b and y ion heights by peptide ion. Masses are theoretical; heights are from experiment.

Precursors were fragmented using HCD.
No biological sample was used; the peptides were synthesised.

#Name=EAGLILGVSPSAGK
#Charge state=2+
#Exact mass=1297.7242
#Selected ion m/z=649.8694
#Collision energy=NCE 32
147.113 19 "y_1"
201.087 77 "b_2"
204.134 84 "y_2"
258.108 457 "b_3"
275.171 95 "y_3"
362.203 52 "y_4"
371.193 515 "b_4"
408.235 8 "y_9^2"
459.256 766 "y_5"
464.777 6 "y_10^2"
484.277 198 "b_5"
546.288 498 "y_6"
585.348 3 "y_13^2"
597.361 24 "b_6"
645.357 125 "y_7"
654.382 14 "b_7"
702.378 999 "y_8"
753.451 6 "b_8"
815.462 902 "y_9"
840.483 2 "b_9"
928.546 349 "y_10"
1041.630 16 "y_11"
1098.652 49 "y_12"

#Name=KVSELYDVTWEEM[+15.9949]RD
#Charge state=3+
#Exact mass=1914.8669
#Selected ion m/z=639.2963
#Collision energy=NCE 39
134.045 124 "y_1"
228.171 110 "b_2"
290.146 253 "y_2"
315.203 123 "b_3"
437.181 243 "y_3"
444.245 182 "b_4"
557.329 400 "b_5"
566.224 561 "y_4"
695.266 956 "y_5"
720.393 258 "b_6"
835.420 999 "b_7"
881.346 344 "y_6"
934.488 133 "b_8"
982.393 145 "y_7"
1035.536 73 "b_9"

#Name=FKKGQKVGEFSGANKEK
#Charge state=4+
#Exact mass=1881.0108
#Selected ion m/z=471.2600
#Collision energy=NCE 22
147.113 114 "y_1"
231.147 20 "b_4^2"
259.650 66 "y_4^2"
276.171 169 "b_2"
295.169 85 "y_5^2"
323.680 210 "y_6^2"
359.224 323 "b_6^2"
367.196 161 "y_7^2"
383.885 128 "b_10^3"
389.200 60 "y_11^3"
404.250 51 "y_3"
408.758 317 "b_7^2"
412.896 208 "b_11^3"
431.898 107 "y_12^3"
431.903 107 "b_12^3"
437.269 55 "b_8^2"
440.730 186 "y_8^2"
455.582 84 "b_13^3"
493.591 237 "y_14^3"
493.597 237 "b_14^3"
501.790 183 "b_9^2"
505.251 28 "y_9^2"
518.293 212 "y_4"
533.762 470 "y_10^2"
536.290 999 "y_15^3"
536.295 999 "b_15^3"
575.324 177 "b_10^2"
578.988 185 "y_16^3"
579.309 370 "b_16^3"
583.296 259 "y_11^2"
589.330 103 "y_5"
618.840 103 "b_11^2"
646.352 233 "y_6"
647.344 248 "y_12^2"
647.351 248 "b_12^2"
682.870 65 "b_13^2"
717.441 27 "b_6"
733.384 79 "y_7"
739.884 62 "y_14^2"
739.891 62 "b_14^2"
803.931 16 "y_15^2"
803.939 16 "b_15^2"

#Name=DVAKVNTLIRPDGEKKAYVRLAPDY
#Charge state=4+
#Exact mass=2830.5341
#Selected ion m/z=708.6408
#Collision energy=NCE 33
182.081 904 "y_1"
215.103 999 "b_2"
286.140 215 "b_3"
297.108 105 "y_2"
394.161 682 "y_3"
414.235 103 "b_4"
465.198 76 "y_4"
513.303 250 "b_5"
555.835 41 "b_10^2"
589.004 327 "b_16^3"
598.327 253 "y_10^2"
612.683 251 "b_17^3"
661.875 143 "b_12^2"
662.375 359 "y_11^2"
667.037 54 "b_18^3"
728.394 83 "b_7"
734.383 115 "y_6"
754.907 181 "b_14^2"
755.407 231 "y_13^2"
773.753 223 "y_20^3"
789.788 148 "b_21^3"
806.776 372 "y_21^3"
813.467 324 "b_22^3"
818.954 180 "b_15^2"
833.452 288 "y_7"
849.474 270 "y_22^3"
873.154 359 "y_23^3"
884.161 185 "b_24^3"
996.515 523 "y_8"
1067.552 712 "y_9"
1160.126 105 "y_20^2"
1195.647 113 "y_10"
1209.661 134 "y_21^2"

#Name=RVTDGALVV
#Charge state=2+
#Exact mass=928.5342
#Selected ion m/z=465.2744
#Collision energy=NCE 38
118.086 168 "y_1"
217.155 143 "y_2"
256.177 10 "b_2"
357.224 13 "b_3"
472.251 371 "b_4"
529.273 187 "b_5"
573.324 61 "y_6"
600.310 999 "b_6"
713.394 806 "b_7"
812.462 49 "b_8"

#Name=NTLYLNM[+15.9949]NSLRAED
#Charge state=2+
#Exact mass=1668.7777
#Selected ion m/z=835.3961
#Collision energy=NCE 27
134.045 17 "y_1"
216.098 801 "b_2"
263.087 41 "y_2"
329.182 892 "b_3"
334.124 55 "y_3"
490.226 426 "y_4"
492.245 467 "b_4"
533.235 52 "y_9^2"
589.777 101 "y_10^2"
603.310 195 "y_5"
605.329 102 "b_5"
668.838 70 "b_11^2"
671.309 150 "y_11^2"
690.342 200 "y_6"
704.356 87 "b_12^2"
727.851 180 "y_12^2"
768.877 110 "b_13^2"
778.375 29 "y_13^2"
804.385 301 "y_7"
866.408 37 "b_7"
951.420 260 "y_8"
1065.463 999 "y_9"
1067.483 30 "b_9"
1178.547 887 "y_10"
1180.567 34 "b_10"
1336.668 70 "b_11"
1341.610 815 "y_11"
1407.705 25 "b_12"
1454.694 156 "y_12"

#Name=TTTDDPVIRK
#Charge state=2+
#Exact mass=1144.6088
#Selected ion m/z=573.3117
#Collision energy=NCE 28
147.113 56 "y_1"
203.103 360 "b_2"
303.214 101 "y_2"
304.150 9 "b_3"
306.713 41 "y_5^2"
364.227 69 "y_6^2"
416.298 45 "y_3"
419.177 76 "b_4"
421.740 38 "y_7^2"
472.264 411 "y_8^2"
500.259 8 "b_9^2"
515.366 27 "y_4"
522.788 224 "y_9^2"
534.204 169 "b_5"
612.419 999 "y_5"
727.446 268 "y_6"
730.325 11 "b_7"
842.473 274 "y_7"
943.521 695 "y_8"
1044.568 36 "y_9"

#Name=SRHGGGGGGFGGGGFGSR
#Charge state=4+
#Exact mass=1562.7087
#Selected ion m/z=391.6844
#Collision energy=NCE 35
175.119 177 "y_1"
191.103 15 "b_3^2"
219.614 10 "b_4^2"
233.624 107 "y_4^2"
244.140 49 "b_2"
248.125 21 "b_5^2"
262.151 58 "y_2"
276.635 48 "b_6^2"
290.646 9 "y_6^2"
290.804 3 "b_10^3"
305.146 170 "b_7^2"
309.811 29 "b_11^3"
319.172 854 "y_3"
333.657 433 "b_8^2"
362.168 999 "b_9^2"
381.199 29 "b_3"
421.201 5 "y_9^2"
435.702 144 "b_10^2"
438.221 13 "b_4"
464.213 163 "b_11^2"
466.241 213 "y_4"
492.723 60 "b_12^2"
495.242 15 "b_5"
521.234 25 "b_13^2"
523.262 172 "y_5"
549.745 8 "b_14^2"
552.264 20 "b_6"
580.284 125 "y_6"
609.285 21 "b_7"
637.305 68 "y_7"
666.307 36 "b_8"
694.327 57 "y_8"
723.328 307 "b_9"
870.397 6 "b_10"
927.418 3 "b_11"

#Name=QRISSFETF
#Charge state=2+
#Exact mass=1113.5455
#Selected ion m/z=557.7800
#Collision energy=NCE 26
166.086 436 "y_1"
267.134 625 "y_2"
285.167 33 "b_2"
360.195 16 "b_6^2"
396.177 31 "y_3"
398.251 25 "b_3"
424.717 162 "b_7^2"
475.241 215 "b_8^2"
485.283 50 "b_4"
543.245 7 "y_4"
572.315 94 "b_5"
719.383 277 "b_6"
830.393 30 "y_7"
848.426 999 "b_7"
949.474 393 "b_8"

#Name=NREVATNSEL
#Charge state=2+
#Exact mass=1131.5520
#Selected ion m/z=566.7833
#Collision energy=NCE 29
132.102 330 "y_1"
261.145 117 "y_2"
271.151 50 "b_2"
285.653 25 "b_5^2"
336.177 47 "b_6^2"
348.177 89 "y_3"
393.199 90 "b_7^2"
400.194 79 "b_3"
436.715 411 "b_8^2"
462.219 30 "y_4"
499.262 584 "b_4"
501.236 20 "b_9^2"
563.267 38 "y_5"
570.299 800 "b_5"
634.304 34 "y_6"
671.347 626 "b_6"
785.390 999 "b_7"
872.422 826 "b_8"
1001.465 753 "b_9"

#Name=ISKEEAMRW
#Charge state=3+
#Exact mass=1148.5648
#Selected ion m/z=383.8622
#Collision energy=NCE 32
201.123 29 "b_2"
205.097 112 "y_1"
361.198 46 "y_2"
475.232 132 "y_7^2"
492.239 107 "y_3"
518.748 127 "y_8^2"
563.276 226 "y_4"
692.318 380 "y_5"
821.361 999 "y_6"

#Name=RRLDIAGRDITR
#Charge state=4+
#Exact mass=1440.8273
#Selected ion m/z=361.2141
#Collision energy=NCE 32
157.108 133 "b_2^2"
175.119 370 "y_1"
213.650 12 "b_3^2"
271.164 999 "b_4^2"
276.167 317 "y_2"
313.210 30 "b_2"
313.526 47 "b_8^3"
327.706 74 "b_5^2"
330.693 15 "y_5^2"
351.869 251 "b_9^3"
359.204 185 "y_6^2"
363.224 72 "b_6^2"
389.251 301 "y_3"
389.563 20 "b_10^3"
391.735 127 "b_7^2"
394.722 664 "y_7^2"
423.246 33 "b_11^3"
426.294 24 "b_3"
429.249 142 "y_11^3"
451.264 562 "y_8^2"
469.786 16 "b_8^2"
504.278 207 "y_4"
508.778 176 "y_9^2"
527.299 22 "b_9^2"
541.320 14 "b_4"
565.320 59 "y_10^2"

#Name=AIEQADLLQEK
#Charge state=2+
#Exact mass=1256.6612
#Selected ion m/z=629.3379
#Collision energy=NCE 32
147.113 119 "y_1"
185.128 999 "b_2"
276.155 233 "y_2"
314.171 183 "b_3"
315.695 3 "y_5^2"
373.208 4 "y_6^2"
404.214 458 "y_3"
408.727 15 "y_7^2"
442.230 62 "b_4"
472.756 25 "y_8^2"
513.267 47 "b_5"
517.298 586 "y_4"
537.277 9 "y_9^2"
593.819 6 "y_10^2"
628.294 45 "b_6"
630.382 497 "y_5"
741.378 29 "b_7"
745.409 613 "y_6"
816.446 897 "y_7"
854.462 9 "b_8"
944.505 381 "y_8"
1073.547 709 "y_9"
1186.631 6 "y_10"

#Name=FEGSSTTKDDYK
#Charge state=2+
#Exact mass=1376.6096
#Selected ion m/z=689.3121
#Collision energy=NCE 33
147.113 311 "y_1"
277.118 633 "b_2"
310.176 999 "y_2"
334.140 198 "b_3"
421.172 43 "b_4"
425.203 134 "y_3"
435.714 15 "y_7^2"
479.230 40 "y_8^2"
522.746 40 "y_9^2"
534.728 14 "b_10^2"
540.230 163 "y_4"
551.257 354 "y_10^2"
615.778 232 "y_11^2"
668.325 147 "y_5"
769.373 176 "y_6"
838.394 25 "b_8"
870.420 229 "y_7"
953.421 94 "b_9"
957.452 324 "y_8"
1044.484 139 "y_9"
1068.448 414 "b_10"
1101.506 995 "y_10"
1230.548 110 "y_11"
1231.511 108 "b_11"